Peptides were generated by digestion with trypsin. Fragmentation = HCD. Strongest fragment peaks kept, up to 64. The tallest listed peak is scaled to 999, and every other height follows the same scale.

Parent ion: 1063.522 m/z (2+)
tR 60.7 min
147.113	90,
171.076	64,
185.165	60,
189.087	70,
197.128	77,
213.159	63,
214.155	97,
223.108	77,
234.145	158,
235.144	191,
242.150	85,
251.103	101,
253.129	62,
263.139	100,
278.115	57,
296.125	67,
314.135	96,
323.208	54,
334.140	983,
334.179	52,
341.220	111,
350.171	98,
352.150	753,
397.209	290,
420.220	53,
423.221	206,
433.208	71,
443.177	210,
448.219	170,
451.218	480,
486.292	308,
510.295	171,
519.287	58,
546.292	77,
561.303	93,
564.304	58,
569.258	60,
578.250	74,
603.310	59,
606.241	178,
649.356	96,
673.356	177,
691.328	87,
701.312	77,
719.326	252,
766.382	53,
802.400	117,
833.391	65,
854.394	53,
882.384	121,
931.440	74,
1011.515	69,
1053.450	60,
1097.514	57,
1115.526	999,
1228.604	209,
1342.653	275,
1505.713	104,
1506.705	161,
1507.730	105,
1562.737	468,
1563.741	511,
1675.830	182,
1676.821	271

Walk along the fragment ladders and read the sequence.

Precursor m/z = 1063.522, charge = 2+, neutral mass = 2125.029 Da.

y series, read from the C-terminus, starting from water plus a proton (19.018):
y1 147.113: +128.095 = K
y2 234.145: +87.032 = S
y3 397.209: +163.064 = Y
y4 510.295: +113.086 = L/I
y5 673.356: +163.061 = Y
y6 802.400: +129.044 = E
y7 931.440: +129.040 = E
y9 1115.526: +184.086 = a gap that could be P + S
y10 1228.604: +113.078 = L/I
y11 1342.653: +114.049 = N
y12 1505.713: +163.060 = Y
y13 1562.737: +57.024 = G
y14 1675.830: +113.093 = L/I
Last y ion to whole peptide (MH+): 450.21 = a gap of unknown composition

The b-ion series, read from the N-terminus, with a start of 1.007 (one proton):
b2 189.087: +188.080 = a gap that could be G + M, or S + T
b3 352.150: +163.063 = Y
b4 451.218: +99.068 = V
b5 564.304: +113.086 = L/I
b? 1011.515: +447.211 = a gap of unknown composition

Partial sequence: [188.080]YVLGYNL[184.086]EEYLYSK. Mass does not tell L from I, so L stands for either.

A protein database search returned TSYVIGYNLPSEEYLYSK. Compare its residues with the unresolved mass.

- TS: calculated 188.080, observed 188.080
- PS: calculated 184.085, observed 184.086
The whole peptide comes to 2125.026 Da, against 2125.029 measured.

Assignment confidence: 99%
Fragment assignments: 147.113 is y1 | 171.076 is b2-H2O | 185.165 is int VI-CO | 189.087 is b2 | 213.159 is int VI | 223.108 is int SY-CO | 234.145 is y2 | 235.144 is int YV-CO | 251.103 is int SY | 263.139 is int YV | 278.115 is int YN | 296.125 is int PSE-H2O | 314.135 is int PSE | 334.140 is b3-H2O | 334.179 is int IGY | 350.171 is int SYV | 352.150 is b3 | 397.209 is y3 | 423.221 is a4 | 433.208 is b4-H2O | 443.177 is int PSEE | 448.219 is int IGYN | 451.218 is b4 | 510.295 is y4 | 546.292 is b5-H2O | 564.304 is b5 | 569.258 is int EYLY | 603.310 is b6-H2O | 606.241 is int PSEEY | 673.356 is y5 | 719.326 is int PSEEYL | 766.382 is b7-H2O | 802.400 is y6 | 931.440 is y7 | 1011.515 is b9 | 1097.514 is y9-H2O | 1115.526 is y9 | 1228.604 is y10 | 1342.653 is y11 | 1505.713 is y12 | 1506.705 is y12 M+1 | 1562.737 is y13 | 1563.741 is y13 M+1 | 1675.830 is y14 | 1676.821 is y14 M+1